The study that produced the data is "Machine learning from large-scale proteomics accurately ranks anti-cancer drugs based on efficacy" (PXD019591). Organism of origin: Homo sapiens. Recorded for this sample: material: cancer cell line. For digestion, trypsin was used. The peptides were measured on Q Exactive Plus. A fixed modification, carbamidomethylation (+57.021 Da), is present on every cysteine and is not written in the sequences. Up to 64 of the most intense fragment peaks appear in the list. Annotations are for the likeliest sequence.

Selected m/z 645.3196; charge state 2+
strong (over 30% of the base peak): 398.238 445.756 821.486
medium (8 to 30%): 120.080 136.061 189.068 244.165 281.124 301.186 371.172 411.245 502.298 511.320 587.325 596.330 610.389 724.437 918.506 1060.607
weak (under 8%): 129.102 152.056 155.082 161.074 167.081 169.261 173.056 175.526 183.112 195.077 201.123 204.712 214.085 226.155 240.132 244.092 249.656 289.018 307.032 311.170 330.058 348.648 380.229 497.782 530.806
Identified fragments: 129.10 y(1)-H2O | 155.08 int(PG) | 161.07 a(2) | 189.07 b(2) | 226.16 y(2)-H2O | 244.17 y(2) | 301.19 y(3) | 311.17 int(PNV) | 371.17 b(4)-H3PO4 | 380.23 y(4)-H2O | 398.24 y(4) | 411.25 y(8)²⁺ | 445.76 y(9)-H3PO4²⁺ | 502.30 y(10)-H3PO4²⁺ | 511.32 y(5) | 530.81 y(11)-H3PO4²⁺ | 596.33 precursor-H3PO4²⁺ | 610.39 y(6) | 724.44 y(7) | 821.49 y(8) | 1060.61 y(11)-H3PO4
Sequence: MGLS(ph)PNVLPGPK (high, 99%)
Molecular formula: C54H93N14O18PS
Precursor error: -0.3 ppm
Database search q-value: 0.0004
Organism: Homo sapiens
Precursor neutral mass: 1288.625 Da
Cleavage: one end was not made by the enzyme